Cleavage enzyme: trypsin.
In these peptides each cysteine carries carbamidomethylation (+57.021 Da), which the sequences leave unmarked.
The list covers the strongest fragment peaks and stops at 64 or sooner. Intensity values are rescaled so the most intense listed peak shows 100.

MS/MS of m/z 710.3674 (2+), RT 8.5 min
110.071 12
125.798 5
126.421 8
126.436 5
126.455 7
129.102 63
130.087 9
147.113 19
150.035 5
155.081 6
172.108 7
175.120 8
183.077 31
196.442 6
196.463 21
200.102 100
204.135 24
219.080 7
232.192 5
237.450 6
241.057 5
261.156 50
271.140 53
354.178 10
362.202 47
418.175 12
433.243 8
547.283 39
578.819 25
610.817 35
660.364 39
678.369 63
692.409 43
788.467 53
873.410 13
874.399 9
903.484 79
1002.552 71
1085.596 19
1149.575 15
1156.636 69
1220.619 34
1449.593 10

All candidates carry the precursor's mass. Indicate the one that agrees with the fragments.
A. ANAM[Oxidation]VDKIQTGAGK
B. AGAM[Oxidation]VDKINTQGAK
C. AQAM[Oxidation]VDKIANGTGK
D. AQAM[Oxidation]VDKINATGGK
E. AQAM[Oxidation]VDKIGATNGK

D fits best. Matched b and y ions by option: 3 for A, 4 for B, 14 for C, 16 for D and 13 for E.

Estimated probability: 0.99
Assigned peaks:
147.113  y1
204.135  y2
261.156  y3
362.202  y4
433.243  y5
547.283  y6
660.364  y7
788.467  y8
903.484  y9
1002.552  y10
1149.575  y11
1220.619  y12
610.817  y12²⁺
200.102  b2
271.140  b3
418.175  b4
129.102  y1-H2O
130.087  y1-NH3
1085.596  y11-CH4SO
1156.636  y12-CH4SO
578.819  y12-CH4SO²⁺
183.077  b2-NH3
354.178  b4-CH4SO
172.108  a2
678.369  precursor-CH4SO²⁺
219.080  int AM[Oxidation]